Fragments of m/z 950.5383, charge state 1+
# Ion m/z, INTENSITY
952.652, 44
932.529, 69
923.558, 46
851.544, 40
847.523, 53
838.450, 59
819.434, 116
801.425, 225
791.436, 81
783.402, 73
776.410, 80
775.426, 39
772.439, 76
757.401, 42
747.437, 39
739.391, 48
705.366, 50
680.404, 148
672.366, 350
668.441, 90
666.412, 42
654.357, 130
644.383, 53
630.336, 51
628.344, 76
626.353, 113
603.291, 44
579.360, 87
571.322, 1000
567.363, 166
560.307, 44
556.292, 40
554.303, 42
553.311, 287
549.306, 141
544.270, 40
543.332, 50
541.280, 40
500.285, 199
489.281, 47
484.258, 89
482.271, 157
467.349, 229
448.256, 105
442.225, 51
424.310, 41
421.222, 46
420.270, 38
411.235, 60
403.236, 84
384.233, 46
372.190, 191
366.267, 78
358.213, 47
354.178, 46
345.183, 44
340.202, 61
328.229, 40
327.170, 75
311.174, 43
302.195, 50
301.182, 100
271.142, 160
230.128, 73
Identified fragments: 579.360 (y5) | 680.404 (y6 +T) | 271.142 (b3 +AAQ) | 372.190 (b4 +T) | 500.285 (b5 +K) | 571.322 (b6 +A) | 672.366 (b7 +T) | 819.434 (b8 +F) | 791.436 (y7-NH3) | 354.178 (b4-H2O) | 482.271 (b5-H2O) | 553.311 (b6-H2O) | 554.303 (b6-NH3) | 654.357 (b7-H2O) | 801.425 (b8-H2O) | 543.332 (a6) | 644.383 (a7) | 932.529 (precursor-H2O) | 340.202 (internal-QTK-H2O) | 358.213 (internal-QTK) | 448.256 (internal-KATF)
Assignment: AAQTKATFL, confident
PTMs: none; Calculated monoisotopic mass: 949.5233 Da; Precursor error: +8.1 ppm; Matched intensity: 56%; Cleavages seen: 6 of 8; Protein match: 26S proteasome regulatory subunit 6A (PSMC3, P17980); Location: 241-249; Protein's organism: Homo sapiens; Order not fixed by the main ion series: A1-Q3

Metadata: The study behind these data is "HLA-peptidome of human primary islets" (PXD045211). Sample species: Homo sapiens. Recorded for this sample: material: pancreatic islets; clinical group: non-diabetic donor; treatment: none (untreated); extract: HLA class I-bound peptides (W6/32 immunoprecipitation). The experiment did not involve protease digestion of the sample. The data come from timsTOF SCP.